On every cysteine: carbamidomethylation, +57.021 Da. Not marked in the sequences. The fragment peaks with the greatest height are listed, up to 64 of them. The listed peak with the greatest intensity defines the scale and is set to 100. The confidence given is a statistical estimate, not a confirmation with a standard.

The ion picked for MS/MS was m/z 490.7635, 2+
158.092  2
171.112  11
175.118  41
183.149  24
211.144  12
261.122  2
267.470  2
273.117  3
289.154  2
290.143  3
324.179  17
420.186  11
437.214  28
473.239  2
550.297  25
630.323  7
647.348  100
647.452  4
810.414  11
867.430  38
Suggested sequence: IGYPIFDR
Match probability: 0.90
Not ruled out: IGYPLFDR (confidence 0.05)
Calculated mass: 979.5127 Da; Mass error: -0.3 ppm; Share of listed intensity explained: 98%; Order taken from the database: none
Labelled peaks (top candidate): 175.118 y1, 290.143 y2, 437.214 y3, 550.297 y4, 647.348 y5, 324.179 y5++, 810.414 y6, 867.430 y7, 171.112 b2, 158.092 y1-NH3, 273.117 y2-NH3, 420.186 y3-NH3, 630.323 y5-NH3, 183.149 internal PI-CO, 211.144 internal PI, 261.122 internal YP, 473.239 internal PIFD

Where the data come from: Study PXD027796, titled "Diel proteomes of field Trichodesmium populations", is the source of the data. Proteolysis: trypsin. MS/MS acquired on Q Exactive HF.